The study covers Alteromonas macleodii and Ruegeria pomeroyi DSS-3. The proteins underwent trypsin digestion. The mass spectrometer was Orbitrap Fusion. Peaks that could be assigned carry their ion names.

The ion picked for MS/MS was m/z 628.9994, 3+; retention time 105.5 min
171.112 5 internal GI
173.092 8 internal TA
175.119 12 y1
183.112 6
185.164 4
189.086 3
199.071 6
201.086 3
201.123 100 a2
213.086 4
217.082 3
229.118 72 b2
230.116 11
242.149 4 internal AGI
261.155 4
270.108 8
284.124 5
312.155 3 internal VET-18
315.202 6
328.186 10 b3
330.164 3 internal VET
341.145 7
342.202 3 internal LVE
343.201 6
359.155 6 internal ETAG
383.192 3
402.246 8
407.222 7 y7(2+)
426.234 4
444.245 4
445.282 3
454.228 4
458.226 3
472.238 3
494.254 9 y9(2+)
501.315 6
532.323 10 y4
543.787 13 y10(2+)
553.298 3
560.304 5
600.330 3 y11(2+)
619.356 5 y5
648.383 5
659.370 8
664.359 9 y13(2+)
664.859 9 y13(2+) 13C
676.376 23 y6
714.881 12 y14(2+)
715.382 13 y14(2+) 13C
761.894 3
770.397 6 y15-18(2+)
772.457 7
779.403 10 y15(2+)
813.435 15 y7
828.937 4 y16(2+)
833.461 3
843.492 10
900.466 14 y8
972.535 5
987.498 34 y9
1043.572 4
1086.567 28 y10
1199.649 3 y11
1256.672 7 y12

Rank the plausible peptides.
DLVETAGIVSSHGSPLFR
Confidence: 0.99
Competing matches: none in contention

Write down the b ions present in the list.
b2 and b3.

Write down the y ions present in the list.
y1, y4, y5, y6, y7, y8, y9, y10, y11, y12, y13, y14, y15 and y16.

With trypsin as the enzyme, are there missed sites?
No, none.